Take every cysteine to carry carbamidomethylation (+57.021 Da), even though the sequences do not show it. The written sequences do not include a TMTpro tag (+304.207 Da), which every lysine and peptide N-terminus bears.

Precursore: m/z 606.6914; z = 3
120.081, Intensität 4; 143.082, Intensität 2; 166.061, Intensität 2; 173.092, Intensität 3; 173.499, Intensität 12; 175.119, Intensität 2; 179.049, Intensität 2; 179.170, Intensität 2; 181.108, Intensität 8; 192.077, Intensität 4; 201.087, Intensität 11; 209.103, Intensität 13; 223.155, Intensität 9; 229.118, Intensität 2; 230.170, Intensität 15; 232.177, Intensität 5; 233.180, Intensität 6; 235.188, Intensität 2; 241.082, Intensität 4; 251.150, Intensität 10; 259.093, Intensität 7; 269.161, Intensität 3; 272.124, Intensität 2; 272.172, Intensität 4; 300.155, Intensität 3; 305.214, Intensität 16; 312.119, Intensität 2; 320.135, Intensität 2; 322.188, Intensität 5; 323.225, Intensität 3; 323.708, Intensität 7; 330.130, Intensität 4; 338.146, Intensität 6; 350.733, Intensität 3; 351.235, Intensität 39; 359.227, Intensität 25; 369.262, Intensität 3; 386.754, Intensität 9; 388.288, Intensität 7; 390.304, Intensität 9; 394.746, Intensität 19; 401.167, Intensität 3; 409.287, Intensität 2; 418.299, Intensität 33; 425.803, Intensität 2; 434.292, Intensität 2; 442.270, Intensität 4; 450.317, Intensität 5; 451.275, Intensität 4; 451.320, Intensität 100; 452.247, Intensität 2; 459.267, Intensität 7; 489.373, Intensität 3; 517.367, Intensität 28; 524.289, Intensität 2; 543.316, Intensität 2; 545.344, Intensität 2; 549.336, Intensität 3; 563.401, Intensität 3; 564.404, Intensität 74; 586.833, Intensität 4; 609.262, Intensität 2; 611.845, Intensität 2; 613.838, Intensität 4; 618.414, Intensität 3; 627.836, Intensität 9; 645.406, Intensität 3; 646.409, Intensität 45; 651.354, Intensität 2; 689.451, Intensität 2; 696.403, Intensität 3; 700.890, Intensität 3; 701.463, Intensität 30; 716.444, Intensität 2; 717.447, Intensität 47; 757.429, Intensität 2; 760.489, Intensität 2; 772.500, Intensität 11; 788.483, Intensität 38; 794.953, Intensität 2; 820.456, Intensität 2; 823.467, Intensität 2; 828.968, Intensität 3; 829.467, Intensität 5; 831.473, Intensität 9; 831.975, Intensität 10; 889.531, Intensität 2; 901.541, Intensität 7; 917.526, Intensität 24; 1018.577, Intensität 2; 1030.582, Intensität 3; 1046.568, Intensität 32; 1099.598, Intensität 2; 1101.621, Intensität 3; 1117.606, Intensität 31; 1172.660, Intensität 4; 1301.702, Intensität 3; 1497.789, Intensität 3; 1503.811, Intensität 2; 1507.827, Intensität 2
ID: LVEAAEEAHLK (confidence 99%)
Mods: only the fixed ones | Monoisotopic mass: 1817.0544 Da | Precursor mass error: -1.1 ppm | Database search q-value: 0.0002 | Precursor neutral mass: 1817.052 Da | Order taken from the database: none
Fragment ions: 451.320 (y1), 564.404 (y2), 701.463 (y3), 351.235 (y3^2+), 772.500 (y4), 386.754 (y4^2+), 901.541 (y5), 451.275 (y5^2+), 1030.582 (y6), 1101.621 (y7), 1172.660 (y8), 586.833 (y8^2+), 1301.702 (y9), 651.354 (y9^2+), 700.890 (y10^2+), 418.299 (b1), 517.367 (b2), 646.409 (b3), 717.447 (b4), 788.483 (b5), 917.526 (b6), 1046.568 (b7), 1117.606 (b8), 627.836 (b9^2+), 434.292 (y1-17), 442.270 (y5-18^2+), 1099.598 (b8-18), 390.304 (a1), 489.373 (a2), 618.414 (a3), 689.451 (a4), 760.489 (a5), 889.531 (a6), 1018.577 (a7), 143.082 (int(AA)), 173.092 (int(EA-28)), 181.108 (int(AH-28)), 201.087 (int(EA)), 209.103 (int(AH)), 223.155 (int(HL-28)), 229.118 (int(VE)), 241.082 (int(EE-18)), 251.150 (int(HL)), 259.093 (int(EE)), 272.124 (int(EAA)), 300.155 (int(VEA)), 312.119 (int(AEE-18)), 320.135 (int(EAH-18)), 322.188 (int(AHL)), 330.130 (int(AEE)), 338.146 (int(EAH)), 401.167 (int(EAAE)), 305.214 (tag ion)

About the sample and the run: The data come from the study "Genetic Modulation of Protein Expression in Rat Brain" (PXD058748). The material is from Rattus norvegicus. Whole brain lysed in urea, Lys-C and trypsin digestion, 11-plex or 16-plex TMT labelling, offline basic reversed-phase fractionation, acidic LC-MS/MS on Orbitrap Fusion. Recorded for this sample: material: whole brain. Enzymatic digestion was performed using trypsin. The instrument was Orbitrap Fusion, and the fragmentation method was HCD.